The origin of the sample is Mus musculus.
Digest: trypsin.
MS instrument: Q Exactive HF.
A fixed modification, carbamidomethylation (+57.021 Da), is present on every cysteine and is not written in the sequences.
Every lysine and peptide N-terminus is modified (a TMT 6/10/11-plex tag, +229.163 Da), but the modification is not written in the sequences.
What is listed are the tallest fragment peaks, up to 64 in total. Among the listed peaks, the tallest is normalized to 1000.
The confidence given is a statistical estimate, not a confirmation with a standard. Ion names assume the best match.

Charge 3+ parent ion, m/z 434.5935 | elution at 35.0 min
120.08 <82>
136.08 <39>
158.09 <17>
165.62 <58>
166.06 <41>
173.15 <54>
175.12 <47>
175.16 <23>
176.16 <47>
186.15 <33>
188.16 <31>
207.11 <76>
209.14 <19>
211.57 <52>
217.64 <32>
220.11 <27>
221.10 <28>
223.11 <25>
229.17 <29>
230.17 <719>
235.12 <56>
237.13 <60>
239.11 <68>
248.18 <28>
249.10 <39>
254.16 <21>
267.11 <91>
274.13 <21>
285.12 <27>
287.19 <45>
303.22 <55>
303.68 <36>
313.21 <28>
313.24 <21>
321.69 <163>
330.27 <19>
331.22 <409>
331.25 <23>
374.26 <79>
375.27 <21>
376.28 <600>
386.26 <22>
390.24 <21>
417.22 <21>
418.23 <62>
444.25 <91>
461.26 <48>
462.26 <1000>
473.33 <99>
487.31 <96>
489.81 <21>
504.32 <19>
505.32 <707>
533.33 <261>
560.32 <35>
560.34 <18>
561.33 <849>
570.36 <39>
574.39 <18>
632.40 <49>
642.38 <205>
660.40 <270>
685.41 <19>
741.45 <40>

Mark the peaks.
- 376.28: y1
- 505.32: y2
- 642.38: y3
- 321.69: y3²⁺
- 741.45: y4
- 331.22: b1
- 462.26: b2
- 561.33: b3
- 660.40: b4
- 487.31: y2-H2O
- 444.25: b2-H2O
- 303.22: a1
- 533.33: a3
- 632.40: a4
- 209.14: internal VH-CO
- 237.13: internal VH
- 239.11: internal HE-CO
- 249.10: internal HE-H2O
- 267.11: internal HE
- 230.17: whole tag

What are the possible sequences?
TMVVHEK
Chance of being right: 0.99

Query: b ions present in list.
b1, b2, b3 and b4.

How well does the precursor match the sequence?
The computed m/z is 434.5932; the error is therefore +0.6 ppm.

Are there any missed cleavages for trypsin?
Count: 0.